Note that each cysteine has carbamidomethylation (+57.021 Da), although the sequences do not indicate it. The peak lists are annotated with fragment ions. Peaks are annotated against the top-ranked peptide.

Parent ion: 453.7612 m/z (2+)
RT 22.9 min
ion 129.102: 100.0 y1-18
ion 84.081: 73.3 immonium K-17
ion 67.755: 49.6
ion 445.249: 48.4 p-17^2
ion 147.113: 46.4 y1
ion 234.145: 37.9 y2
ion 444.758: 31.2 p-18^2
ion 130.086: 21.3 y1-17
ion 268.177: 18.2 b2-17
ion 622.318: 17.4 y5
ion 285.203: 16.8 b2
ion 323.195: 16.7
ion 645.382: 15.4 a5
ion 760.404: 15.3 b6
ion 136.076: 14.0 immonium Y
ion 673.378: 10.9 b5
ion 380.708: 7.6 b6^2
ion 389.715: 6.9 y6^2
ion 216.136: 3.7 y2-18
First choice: KRPQYSK
Probability: 99%
PTMs: none
Chemical formula: C40H67N13O11
Share of listed intensity explained: 88%
Bonds covered: 4 of 6
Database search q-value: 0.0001
Source protein: Small ribosomal subunit protein uS9 (rpsI, Q88N96)
Location: 123-129
Observed mass: 905.508 Da
Order taken from the database: P3-Y5

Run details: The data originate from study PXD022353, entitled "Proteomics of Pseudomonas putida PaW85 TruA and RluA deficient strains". Organism(s): Pseudomonas putida KT2440. Sample details: strain: PaW85 (KT2440 isogenic); material: whole cells; genotype: rluA deletion; medium: M9 glucose + casamino acids; time: mid-log phase. Digestion enzyme: trypsin. The mass spectrometer was LTQ Orbitrap XL.